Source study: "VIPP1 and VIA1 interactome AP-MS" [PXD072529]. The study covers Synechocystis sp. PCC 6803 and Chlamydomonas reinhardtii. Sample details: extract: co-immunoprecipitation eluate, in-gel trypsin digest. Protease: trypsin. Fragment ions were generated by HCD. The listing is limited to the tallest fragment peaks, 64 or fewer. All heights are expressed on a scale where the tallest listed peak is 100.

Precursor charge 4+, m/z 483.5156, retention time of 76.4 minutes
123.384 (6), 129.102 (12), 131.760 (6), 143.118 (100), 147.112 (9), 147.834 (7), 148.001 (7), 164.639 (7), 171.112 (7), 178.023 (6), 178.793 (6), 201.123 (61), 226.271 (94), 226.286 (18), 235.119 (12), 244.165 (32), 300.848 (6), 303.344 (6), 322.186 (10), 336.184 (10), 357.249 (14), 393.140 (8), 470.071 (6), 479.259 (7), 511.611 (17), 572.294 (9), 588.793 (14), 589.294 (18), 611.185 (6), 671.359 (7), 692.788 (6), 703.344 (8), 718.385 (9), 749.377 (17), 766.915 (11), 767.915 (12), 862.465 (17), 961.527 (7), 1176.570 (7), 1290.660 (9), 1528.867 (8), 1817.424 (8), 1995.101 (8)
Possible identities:
1. GLDIPHVTHVINYDLPK (confidence 0.99)
Molecular formula: C89H139N23O25; Calculated mass: 1930.0312 Da; Precursor error: +1.1 ppm; Share of listed intensity explained: 43%; Backbone bonds with an ion: 9 of 16; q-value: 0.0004; Species: Chlamydomonas reinhardtii; Observed mass: 1930.033 Da
Peak labels:
* 129.102 = y1-H2O
* 143.118 = a2
* 147.112 = y1
* 171.112 = b2
* 244.165 = y2
* 357.249 = y3
* 393.140 = internal-NYD
* 479.259 = y12^3+
* 511.611 = y13^3+
* 572.294 = internal-PHVTH
* 671.359 = internal-PHVTHV
* 718.385 = y12^2+
* 749.377 = y6
* 766.915 = y13^2+
* 862.465 = y7
* 961.527 = y8